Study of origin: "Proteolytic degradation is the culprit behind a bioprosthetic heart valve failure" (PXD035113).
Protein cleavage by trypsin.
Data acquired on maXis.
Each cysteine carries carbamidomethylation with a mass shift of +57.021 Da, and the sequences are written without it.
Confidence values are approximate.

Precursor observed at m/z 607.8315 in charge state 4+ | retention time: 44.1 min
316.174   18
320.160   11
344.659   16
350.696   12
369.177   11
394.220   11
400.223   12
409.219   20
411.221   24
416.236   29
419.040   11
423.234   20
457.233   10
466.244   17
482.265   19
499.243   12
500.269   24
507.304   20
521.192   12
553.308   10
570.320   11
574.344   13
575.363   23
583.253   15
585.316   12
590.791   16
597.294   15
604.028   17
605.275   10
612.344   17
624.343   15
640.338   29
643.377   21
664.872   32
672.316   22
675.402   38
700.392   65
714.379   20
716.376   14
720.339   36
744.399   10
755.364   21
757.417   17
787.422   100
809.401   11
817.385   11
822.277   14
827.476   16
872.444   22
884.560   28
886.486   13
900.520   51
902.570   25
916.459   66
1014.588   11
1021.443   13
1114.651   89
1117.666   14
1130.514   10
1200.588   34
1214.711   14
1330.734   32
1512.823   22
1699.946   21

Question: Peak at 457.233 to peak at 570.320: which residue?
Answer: Difference 113.087, in line with leucine or isoleucine (L/I) (residue mass 113.084).

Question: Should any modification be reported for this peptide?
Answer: Yes. The peptide carries the following: deamidation on N1.

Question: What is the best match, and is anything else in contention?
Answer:
#1 N[+0.9840]GKVGLSGMAIADVTLLSGFHALR [0.90]

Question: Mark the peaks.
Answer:
y6++	350.696
y7++	394.220
b4	400.223
b5	457.233
y9++	507.304
b6-NH3	553.308
b6	570.320
b7-NH3	640.338
y5	643.377
y12++	664.872
y6	700.392
b8	714.379
y7	787.422
y17++	886.486
y8	900.520
b10	916.459
y10	1114.651

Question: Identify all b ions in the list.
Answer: b4, b5, b6, b8 and b10.